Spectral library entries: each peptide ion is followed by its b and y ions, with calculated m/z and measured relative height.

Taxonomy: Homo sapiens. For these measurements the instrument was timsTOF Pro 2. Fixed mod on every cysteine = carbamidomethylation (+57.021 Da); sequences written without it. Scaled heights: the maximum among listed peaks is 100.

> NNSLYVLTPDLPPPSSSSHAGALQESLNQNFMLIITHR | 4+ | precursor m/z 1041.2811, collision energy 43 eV
BEGIN PEAKS
316.13 ; intensité 37 [b3],
413.23 ; intensité 25 [y3],
429.21 ; intensité 32 [b4],
526.31 ; intensité 22 [y4],
592.27 ; intensité 23 [b5],
636.85 ; intensité 33 [y10(2+)],
639.39 ; intensité 33 [y5],
691.34 ; intensité 100 [b6],
693.87 ; intensité 60 [y11(2+)],
752.48 ; intensité 21 [y6],
804.43 ; intensité 66 [b7],
883.52 ; intensité 24 [y7],
905.47 ; intensité 23 [b8],
1003.99 ; intensité 21 [b19(2+)],
1030.59 ; intensité 17 [y8],
1039.51 ; intensité 48 [b20(2+)],
1043.05 ; intensité 16 [y18(2+)],
1117.55 ; intensité 34 [b10],
1144.63 ; intensité 19 [y9],
1147.10 ; intensité 36 [y20(2+)],
1288.64 ; intensité 38 [b25(2+)],
1321.16 ; intensité 50 [y24(2+)],
1386.73 ; intensité 21 [y11],
1466.74 ; intensité 31 [y27(2+)],
1586.85 ; intensité 12 [y13],
1629.32 ; intensité 4 [y30(2+)]
END PEAKS

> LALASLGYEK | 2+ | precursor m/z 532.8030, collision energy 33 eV
BEGIN PEAKS
276.16 ; intensité 47 [y2],
298.21 ; intensité 22 [b3],
369.25 ; intensité 13 [b4],
439.22 ; intensité 22 [y3],
456.28 ; intensité 13 [b5],
496.24 ; intensité 79 [y4],
609.32 ; intensité 47 [y5],
696.36 ; intensité 100 [y6],
767.39 ; intensité 49 [y7],
880.48 ; intensité 78 [y8],
951.51 ; intensité 49 [y9]
END PEAKS

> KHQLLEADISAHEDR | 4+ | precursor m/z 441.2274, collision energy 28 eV
BEGIN PEAKS
278.63 ; intensité 50 [y4(2+)],
314.15 ; intensité 52 [y5(2+)],
357.66 ; intensité 78 [y6(2+)],
394.22 ; intensité 59 [b3],
419.19 ; intensité 31 [y3],
507.24 ; intensité 43 [y9(2+)],
507.30 ; intensité 26 [b4],
556.25 ; intensité 22 [y4],
627.28 ; intensité 64 [y5],
628.30 ; intensité 38 [y11(2+)],
714.32 ; intensité 100 [y6],
749.43 ; intensité 32 [b6],
827.40 ; intensité 39 [y7],
942.43 ; intensité 28 [y8],
1013.46 ; intensité 20 [y9]
END PEAKS

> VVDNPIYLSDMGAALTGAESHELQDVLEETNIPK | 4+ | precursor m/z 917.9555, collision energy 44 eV
BEGIN PEAKS
244.17 ; intensité 65 [y2],
314.17 ; intensité 73 [b3],
428.21 ; intensité 85 [b4],
471.29 ; intensité 49 [y4],
638.35 ; intensité 44 [b6],
701.38 ; intensité 81 [y6],
801.41 ; intensité 93 [b7],
830.43 ; intensité 56 [y7],
914.50 ; intensité 83 [b8],
943.51 ; intensité 49 [y8],
976.48 ; intensité 51 [y17(2+)],
1004.99 ; intensité 86 [y18(2+)],
1055.52 ; intensité 81 [y19(2+)],
1112.06 ; intensité 74 [y20(2+)],
1116.56 ; intensité 100 [b10],
1211.61 ; intensité 67 [y23(2+)],
1304.62 ; intensité 55 [b12],
1314.12 ; intensité 74 [b25(2+)]
END PEAKS

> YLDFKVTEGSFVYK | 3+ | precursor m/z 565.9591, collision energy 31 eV
BEGIN PEAKS
310.18 ; intensité 58 [y2],
334.18 ; intensité 59 [b5(2+)],
409.24 ; intensité 65 [y3],
434.23 ; intensité 70 [b7(2+)],
579.31 ; intensité 69 [y10(2+)],
643.34 ; intensité 67 [y5],
652.85 ; intensité 100 [y11(2+)],
693.85 ; intensité 86 [b12(2+)],
700.37 ; intensité 63 [y6],
710.36 ; intensité 94 [y12(2+)],
766.90 ; intensité 64 [y13(2+)],
829.41 ; intensité 27 [y7],
930.46 ; intensité 63 [y8],
1029.53 ; intensité 46 [y9],
1140.56 ; intensité 48 [b10],
1157.62 ; intensité 44 [y10]
END PEAKS

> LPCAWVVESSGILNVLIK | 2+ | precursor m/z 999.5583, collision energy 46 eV
BEGIN PEAKS
260.20 ; intensité 50 [y2],
371.17 ; intensité 6 [b3],
373.28 ; intensité 34 [y3],
442.21 ; intensité 100 [b4],
472.35 ; intensité 65 [y4],
586.39 ; intensité 83 [y5],
628.29 ; intensité 77 [b5],
699.48 ; intensité 54 [y6],
727.36 ; intensité 28 [b6],
812.56 ; intensité 44 [y7],
826.43 ; intensité 34 [b7],
869.58 ; intensité 58 [y8],
955.47 ; intensité 58 [b8],
956.61 ; intensité 79 [y9],
1042.50 ; intensité 26 [b9],
1043.65 ; intensité 46 [y10],
1129.53 ; intensité 79 [b10],
1172.69 ; intensité 43 [y11],
1271.76 ; intensité 39 [y12],
1370.83 ; intensité 6 [y13],
1412.72 ; intensité 20 [b13],
1625.84 ; intensité 44 [b15]
END PEAKS

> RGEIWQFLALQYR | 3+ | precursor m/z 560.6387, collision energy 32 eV
BEGIN PEAKS
456.26 ; intensité 84 [b4],
466.24 ; intensité 63 [y3],
579.32 ; intensité 84 [y4],
642.34 ; intensité 98 [b5],
650.36 ; intensité 54 [y5],
763.45 ; intensité 97 [y6],
770.39 ; intensité 27 [b6],
910.51 ; intensité 41 [y7],
917.46 ; intensité 100 [b7],
1030.55 ; intensité 58 [b8],
1101.58 ; intensité 61 [b9],
1214.67 ; intensité 8 [b10]
END PEAKS